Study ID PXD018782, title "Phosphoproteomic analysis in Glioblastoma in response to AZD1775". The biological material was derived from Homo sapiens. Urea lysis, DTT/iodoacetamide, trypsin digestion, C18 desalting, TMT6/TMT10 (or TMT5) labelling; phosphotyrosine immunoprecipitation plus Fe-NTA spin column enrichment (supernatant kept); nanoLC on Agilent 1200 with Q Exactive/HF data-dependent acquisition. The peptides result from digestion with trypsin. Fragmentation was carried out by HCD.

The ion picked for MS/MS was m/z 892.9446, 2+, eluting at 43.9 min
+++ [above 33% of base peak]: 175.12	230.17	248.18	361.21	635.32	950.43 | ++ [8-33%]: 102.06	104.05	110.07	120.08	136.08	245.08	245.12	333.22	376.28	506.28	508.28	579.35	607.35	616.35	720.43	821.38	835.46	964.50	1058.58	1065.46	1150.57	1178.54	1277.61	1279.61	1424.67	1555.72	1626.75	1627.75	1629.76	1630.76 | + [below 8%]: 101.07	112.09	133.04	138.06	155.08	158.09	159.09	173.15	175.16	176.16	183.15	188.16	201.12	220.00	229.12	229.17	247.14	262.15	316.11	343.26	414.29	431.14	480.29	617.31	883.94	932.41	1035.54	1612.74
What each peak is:
| m/z | ion |
|---|---|
| 175.12 | y1 +R |
| 262.15 | y2 +S |
| 506.28 | y4 +ML |
| 635.32 | y5 +E |
| 821.38 | y7 +AD |
| 950.43 | y8 +E |
| 1065.46 | y9 +D |
| 1178.54 | y10 +L |
| 1277.61 | y11 +V |
| 1424.67 | y12 +F |
| 361.21 | b1 +[+229.1629]-M |
| 508.28 | b2 +F |
| 607.35 | b3 +V |
| 720.43 | b4 +L |
| 835.46 | b5 +D |
| 964.50 | b6 +E |
| 1035.54 | b7 +A |
| 1150.57 | b8 +D |
| 1279.61 | b9 +E |
| 158.09 | y1-17 |
| 245.12 | y2-17 |
| 617.31 | y5-18 |
| 932.41 | y8-18 |
| 333.22 | a1 |
| 480.29 | a2 |
| 579.35 | a3 |
| 883.94 | precursor-18^2 |
| 201.12 | internal-LS |
| 229.12 | internal-LD |
| 245.08 | internal-DE |
| 247.14 | internal-FV |
| 316.11 | internal-DEA |
| 431.14 | internal-DEAD |
| 102.06 | immonium E |
| 104.05 | immonium M |
| 112.09 | immonium R-17 |
| 120.08 | immonium F |
| 230.17 | whole tag |
Call: [+229.1629]-MFVLDEADEMLSR
Confidence: secure
Not ruled out: n/a
Elemental formula: C74[13C]4H126N17[15N]O25S2; Theoretical neutral mass: 1783.8687 Da; Precursor error: +3.3 ppm; Bond coverage: 11 of 12; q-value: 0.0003; Precursor neutral mass: 1783.875 Da; Order not shown by the fragments: M10-L11